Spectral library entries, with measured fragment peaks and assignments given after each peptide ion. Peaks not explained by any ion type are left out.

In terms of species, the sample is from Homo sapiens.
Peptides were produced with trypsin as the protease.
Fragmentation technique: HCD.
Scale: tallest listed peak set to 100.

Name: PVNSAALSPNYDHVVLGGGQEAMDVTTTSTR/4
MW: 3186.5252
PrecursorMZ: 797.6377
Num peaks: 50
115.050 2 int(GG)
136.076 3 imm. Y
158.092 5 y1-NH3+
169.133 19 a2+
171.113 3 int(LG)
175.119 15 y1+
185.092 3 int(SP)
186.087 14 int(GQ)
197.128 11 b2+
201.122 3 int(LS)
202.082 3 int(NS)
203.084 4 int(AM)
212.103 3 int(PN)
228.134 3 int(LGG)
240.096 5 int(QE-H2O)
243.109 10 int(GGQ)
247.075 10 int(MD)
258.108 5 int(QE)
259.139 3 y2-NH3+
273.119 4 int(NSA)
276.166 16 y2+
300.130 4 int(GGGQ)
311.169 18 b3+
318.111 4 int(AMD)
363.200 22 y3+
380.190 4 b4-H2O+
398.203 9 b4+
451.229 4 b5-H2O+
464.245 32 y4+
469.240 3 b5+
522.264 4 b6-H2O+
523.252 5 b6-NH3+
540.280 15 b6+
565.294 52 y5+
636.338 10 b7-NH3+
653.358 13 b7+
666.340 100 y6+
683.823 10 b13++
722.384 10 b8-H2O+
727.340 4 y14++
733.362 12 b14++
740.392 9 b8+
765.409 30 y7+
782.892 5 b15++
839.430 10 b16++
880.436 51 y8+
1011.479 25 y9+
1082.522 10 y10+
1097.536 4 b11-NH3+
1366.629 4 b13+
Assignment confidence: near certain

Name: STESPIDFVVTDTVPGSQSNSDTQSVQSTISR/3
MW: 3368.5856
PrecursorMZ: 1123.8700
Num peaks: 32
101.072 20 imm. Q
120.081 100 imm. F
171.077 9 b2-H2O+
175.119 59 y1+
189.087 5 b2+
242.114 10 int(PGS)
262.151 17 y2+
300.119 18 b3-H2O+
326.172 34 int(PID)
370.173 12 int(PGSQ)
375.235 11 y3+
405.161 4 b4+
413.203 8 int(SPID)
473.240 13 int(PIDF)
476.284 14 y4+
563.317 28 y5+
572.310 13 int(PIDFV)
691.382 30 y6+
790.447 15 y7+
877.483 37 y8+
930.942 9 y18-H2O++
931.439 24 y18-NH3++
939.944 50 y18++
958.463 10 b9-H2O+
976.471 12 b9+
1005.522 13 y9+
1106.578 23 y10+
1221.601 13 y11+
1238.584 9 y24-NH3++
1308.650 14 y12+
1422.681 8 y13+
1509.703 11 y14+
Assignment confidence: near certain